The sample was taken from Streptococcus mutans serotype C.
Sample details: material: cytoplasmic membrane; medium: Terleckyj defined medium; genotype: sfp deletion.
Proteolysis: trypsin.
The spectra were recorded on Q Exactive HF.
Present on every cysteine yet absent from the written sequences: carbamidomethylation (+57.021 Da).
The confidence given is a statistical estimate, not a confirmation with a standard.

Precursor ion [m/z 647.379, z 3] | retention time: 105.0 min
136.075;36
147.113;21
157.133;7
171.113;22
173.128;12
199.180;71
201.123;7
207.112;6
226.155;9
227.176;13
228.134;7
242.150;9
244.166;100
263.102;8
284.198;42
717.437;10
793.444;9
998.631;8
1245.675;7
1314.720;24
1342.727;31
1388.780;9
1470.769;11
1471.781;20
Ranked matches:
1) LLGAPTGFDITIRELVPK (good, 90%)
Mods: none; Calculated mass: 1939.1142 Da; Cleavages seen: 5 of 17; Species: Streptococcus mutans; Stretches of unproven order: P5-V16
Fragment annotation: y1 147.113, y2 244.166, y14++ 793.444, b2 227.176, b3 284.198, y2-H2O 226.155, a2 199.180, int. LG 171.113, int. LGA 242.150, int. FD 263.102